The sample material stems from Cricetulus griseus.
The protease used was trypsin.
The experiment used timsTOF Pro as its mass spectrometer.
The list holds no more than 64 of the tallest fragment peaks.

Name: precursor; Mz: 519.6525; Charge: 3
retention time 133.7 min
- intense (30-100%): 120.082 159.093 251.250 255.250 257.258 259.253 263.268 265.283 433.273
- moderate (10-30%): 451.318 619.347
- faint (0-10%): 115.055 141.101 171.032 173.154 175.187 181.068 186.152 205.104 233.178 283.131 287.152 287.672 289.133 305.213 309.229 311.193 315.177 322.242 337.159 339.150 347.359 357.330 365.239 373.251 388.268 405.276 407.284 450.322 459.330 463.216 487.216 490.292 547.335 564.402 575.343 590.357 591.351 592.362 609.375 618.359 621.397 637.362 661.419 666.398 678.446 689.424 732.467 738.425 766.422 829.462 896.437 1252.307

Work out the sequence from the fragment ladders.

The precursor's neutral mass is 1555.936 Da, given m/z 519.6525 and charge 3+.

y series, C-terminal residue first, counted from water plus a proton (19.018):
y1 451.318: +432.300 = K(+304.21)
y2 564.402: +113.084 = L/I
y3 678.446: +114.044 = N
From: last y ion; to: whole peptide (MH+); difference: 878.50 = an unassigned stretch

b ladder, read from the N-terminal end, beginning with a proton (1.007):
b1 433.273: +432.266 = Q with the terminal +304.21
b2 619.347: +186.074 = W
b3 766.422: +147.075 = F

The complement of y 678.446 lies 113.08 from b 766.422: L/I

The peptide (tmtpro)-QWFINIK(tmtpro) is the match, with a theoretical mass of 1555.937 Da. The steps do not tell L from I, so the letters chosen there are not shown by the ladders.

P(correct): 95%
Interpreted peaks:
- immonium F, 120.082
- immonium W, 159.093
- whole tag, 305.213
- a1, 405.276
- b1, 433.273
- y1, 451.318
- y2, 564.402
- a2, 591.351
- b2, 619.347
- y3-17, 661.419
- y3, 678.446
- a3, 738.425
- b3, 766.422